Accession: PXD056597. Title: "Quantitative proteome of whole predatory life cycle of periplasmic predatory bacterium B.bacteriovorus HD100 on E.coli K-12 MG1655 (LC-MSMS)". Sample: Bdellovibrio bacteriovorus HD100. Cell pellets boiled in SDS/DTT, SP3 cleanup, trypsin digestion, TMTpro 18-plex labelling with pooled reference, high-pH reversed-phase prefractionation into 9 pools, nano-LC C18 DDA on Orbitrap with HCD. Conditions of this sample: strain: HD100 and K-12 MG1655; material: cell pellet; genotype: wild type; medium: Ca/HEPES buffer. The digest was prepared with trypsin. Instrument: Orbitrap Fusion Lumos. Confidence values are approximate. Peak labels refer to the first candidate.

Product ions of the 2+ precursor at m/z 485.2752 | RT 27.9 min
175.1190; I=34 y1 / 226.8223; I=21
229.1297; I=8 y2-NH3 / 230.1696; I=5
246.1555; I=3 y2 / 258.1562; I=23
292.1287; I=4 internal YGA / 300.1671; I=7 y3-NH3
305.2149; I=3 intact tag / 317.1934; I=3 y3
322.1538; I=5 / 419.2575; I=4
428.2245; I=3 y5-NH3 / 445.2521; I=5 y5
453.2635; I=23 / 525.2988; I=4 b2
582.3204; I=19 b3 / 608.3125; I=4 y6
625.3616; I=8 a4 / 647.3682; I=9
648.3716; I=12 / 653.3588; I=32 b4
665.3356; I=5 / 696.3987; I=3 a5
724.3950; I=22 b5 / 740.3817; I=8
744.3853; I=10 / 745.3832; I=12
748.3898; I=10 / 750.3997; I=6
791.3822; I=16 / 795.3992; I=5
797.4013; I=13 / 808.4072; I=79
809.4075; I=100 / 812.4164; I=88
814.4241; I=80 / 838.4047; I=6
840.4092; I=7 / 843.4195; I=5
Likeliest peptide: (+304.21)-GYGAAAR
Match confidence: 0.99
Could also be: none found
Molecular formula: C36[13C]7H69N11[15N]2O12; Monoisotopic mass: 968.5364 Da; Error: -0.6 ppm; Matched intensity: 23%; From protein: Penicillin-binding protein 1B (mrcB, Q6MI27); Residues: 311-317; Organism: Bdellovibrio bacteriovorus; Precursor neutral mass: 968.536 Da